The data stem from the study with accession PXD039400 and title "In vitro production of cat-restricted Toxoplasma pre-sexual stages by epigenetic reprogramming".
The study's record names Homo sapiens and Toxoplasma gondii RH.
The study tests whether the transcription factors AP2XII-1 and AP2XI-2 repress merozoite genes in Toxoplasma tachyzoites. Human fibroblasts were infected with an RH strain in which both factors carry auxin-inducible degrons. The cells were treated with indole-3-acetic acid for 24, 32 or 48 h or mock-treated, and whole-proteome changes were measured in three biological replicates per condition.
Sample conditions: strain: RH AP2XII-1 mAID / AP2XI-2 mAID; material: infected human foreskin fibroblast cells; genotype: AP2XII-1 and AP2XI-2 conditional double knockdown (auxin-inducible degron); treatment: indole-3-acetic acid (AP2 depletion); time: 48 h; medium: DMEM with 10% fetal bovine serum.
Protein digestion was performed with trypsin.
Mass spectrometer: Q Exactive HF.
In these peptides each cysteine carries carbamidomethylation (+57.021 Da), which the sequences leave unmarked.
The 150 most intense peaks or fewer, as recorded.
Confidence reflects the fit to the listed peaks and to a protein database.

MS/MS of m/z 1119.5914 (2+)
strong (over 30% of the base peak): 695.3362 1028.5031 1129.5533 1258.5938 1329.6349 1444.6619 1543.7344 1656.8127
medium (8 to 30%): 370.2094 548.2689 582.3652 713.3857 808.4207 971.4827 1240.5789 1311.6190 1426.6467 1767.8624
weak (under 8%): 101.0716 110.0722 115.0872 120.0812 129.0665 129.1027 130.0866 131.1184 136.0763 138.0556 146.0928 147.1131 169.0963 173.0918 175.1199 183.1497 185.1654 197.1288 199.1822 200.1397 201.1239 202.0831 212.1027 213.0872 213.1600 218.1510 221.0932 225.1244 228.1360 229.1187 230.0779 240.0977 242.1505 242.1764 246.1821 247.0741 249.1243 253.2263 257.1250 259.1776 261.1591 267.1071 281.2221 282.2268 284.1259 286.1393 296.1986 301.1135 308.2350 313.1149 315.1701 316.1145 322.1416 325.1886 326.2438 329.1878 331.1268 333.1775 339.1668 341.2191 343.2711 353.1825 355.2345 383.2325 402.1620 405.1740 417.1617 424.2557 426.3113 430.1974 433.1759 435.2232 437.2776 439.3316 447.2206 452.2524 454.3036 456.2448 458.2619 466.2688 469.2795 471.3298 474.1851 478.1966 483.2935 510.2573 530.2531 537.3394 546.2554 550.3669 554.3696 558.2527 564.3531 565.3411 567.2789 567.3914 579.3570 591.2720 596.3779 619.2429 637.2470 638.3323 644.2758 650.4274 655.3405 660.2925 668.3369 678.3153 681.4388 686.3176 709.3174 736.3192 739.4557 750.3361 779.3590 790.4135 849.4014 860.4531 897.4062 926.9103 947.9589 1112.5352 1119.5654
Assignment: VILQQIVDAETGYLFTNDAK
Certainty: 0.99
Close rivals: n/a
Modifications: none | Matched intensity: 83% | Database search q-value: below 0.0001 | From protein: Dynamin-like protein, putative (BN1205_058930, B9Q341) | Taxon: Toxoplasma gondii
Peak annotations: 101.0716: imm Q | 120.0812: imm F | 129.1027: y1-H2O | 130.0866: y1-NH3 | 136.0763: imm Y | 147.1131: y1 | 185.1654: a2 | 200.1397: y2-H2O | 201.1239: y2-NH3 | 202.0831: int(ND-CO) | 213.1600: b2 | 218.1510: y2 | 221.0932: int(GY) | 230.0779: int(ND) | 242.1505: int(LQ) | 249.1243: int(FT) | 257.1250: int(QQ) | 261.1591: int(LF) | 286.1393: int(VDA) | 301.1135: int(NDA) | 308.2350: b3-H2O | 313.1149: int(TND-H2O) | 315.1701: y3-H2O | 316.1145: int(DAE) | 322.1416: int(TGY) | 326.2438: b3 | 331.1268: int(TND) | 333.1775: y3 | 341.2191: int(QIV) | 355.2345: int(ILQ) | 370.2094: int(LQQ) | 402.1620: int(TNDA) | 417.1617: int(DAET) | 426.3113: a4 | 430.1974: y4-NH3 | 435.2232: int(TGYL) | 437.2776: b4-NH3 | 447.2206: y4 | 454.3036: b4 | 456.2448: int(QIVD) | 469.2795: int(QQIV) | 478.1966: int(FTND) | 483.2935: int(ILQQ) | 530.2531: y5-H2O | 548.2689: y5 | 554.3696: a5 | 564.3531: b5-H2O | 565.3411: b5-NH3 | 582.3652: b5 | 678.3153: y6-NH3 | 695.3362: y6 | 790.4135: y7-H2O | 808.4207: y7 | 947.9589: y17-H2O²⁺ | 971.4827: y8 | 1028.5031: y9 | 1112.5352: y10-NH3 | 1129.5533: y10 | 1240.5789: y11-H2O | 1258.5938: y11 | 1311.6190: y12-H2O | 1329.6349: y12 | 1426.6467: y13-H2O | 1444.6619: y13 | 1543.7344: y14 | 1656.8127: y15